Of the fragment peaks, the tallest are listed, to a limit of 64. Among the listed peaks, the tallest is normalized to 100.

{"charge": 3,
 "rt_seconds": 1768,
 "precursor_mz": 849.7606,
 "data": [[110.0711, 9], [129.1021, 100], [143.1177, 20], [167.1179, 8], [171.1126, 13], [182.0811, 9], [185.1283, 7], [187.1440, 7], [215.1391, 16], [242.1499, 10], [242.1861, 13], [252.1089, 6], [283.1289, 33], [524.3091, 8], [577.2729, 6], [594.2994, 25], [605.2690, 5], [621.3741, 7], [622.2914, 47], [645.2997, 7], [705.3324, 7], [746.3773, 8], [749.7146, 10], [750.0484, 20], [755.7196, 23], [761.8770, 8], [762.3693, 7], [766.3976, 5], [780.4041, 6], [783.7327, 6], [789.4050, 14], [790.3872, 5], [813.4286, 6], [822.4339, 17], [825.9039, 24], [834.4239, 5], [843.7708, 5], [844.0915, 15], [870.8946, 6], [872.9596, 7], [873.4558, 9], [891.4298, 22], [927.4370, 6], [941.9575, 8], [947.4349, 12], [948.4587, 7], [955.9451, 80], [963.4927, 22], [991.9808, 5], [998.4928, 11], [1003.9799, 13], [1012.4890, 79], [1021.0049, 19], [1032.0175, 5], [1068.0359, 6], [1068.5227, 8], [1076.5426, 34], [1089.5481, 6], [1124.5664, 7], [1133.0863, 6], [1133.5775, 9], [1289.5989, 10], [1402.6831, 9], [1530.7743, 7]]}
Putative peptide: GLAENHPAYERGNIQMELKITY, 99%
Monoisotopic mass: 2546.2588 Da
Precursor mass error: +0.5 ppm
Bonds covered: 14 of 21
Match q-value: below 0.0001
From protein: Transcriptional regulator, MarR family with acetyltransferase activity (Amuc_0834, B2UQD2)
Position in protein: 297-318
Organism: Akkermansia muciniphila
Stretches of unproven order: G1-L2, E4-N5, P7-A8, Y9-N13
Fragment annotation: 110.0711 = H immonium; 143.1177 = a2; 171.1126 = b2; 182.0811 = y1; 185.1283 = internal-LA; 187.1440 = internal-IT-CO; 215.1391 = internal-IT; 242.1499 = b3; 242.1861 = internal-LK; 252.1089 = internal-NH; 283.1289 = y2; 524.3091 = y4; 594.2994 = a6; 605.2690 = b6-NH3; 622.2914 = b6; 705.3324 = b13(2+); 761.8770 = b14(2+); 789.4050 = y13-NH3(2+); 790.3872 = b8; 825.9039 = b15(2+); 844.0915 = p-NH3(3+); 891.4298 = b16(2+); 947.4349 = b17-NH3(2+); 955.9451 = b17(2+); 963.4927 = y16(2+); 1003.9799 = b18-NH3(2+); 1012.4890 = b18(2+); 1032.0175 = y17(2+); 1076.5426 = b19(2+); 1124.5664 = b20-NH3(2+); 1133.0863 = b20(2+)

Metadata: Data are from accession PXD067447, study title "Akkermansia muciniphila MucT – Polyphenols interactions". Sample species: Akkermansia muciniphila ATCC BAA-835. Conditions of this sample: strain: MucT (ATCC BAA-835); material: cells; medium: basal medium; treatment: vehicle control; time: 21 h. The digesting enzyme was trypsin. Fragmentation by HCD; spectra measured on Orbitrap Exploris 480.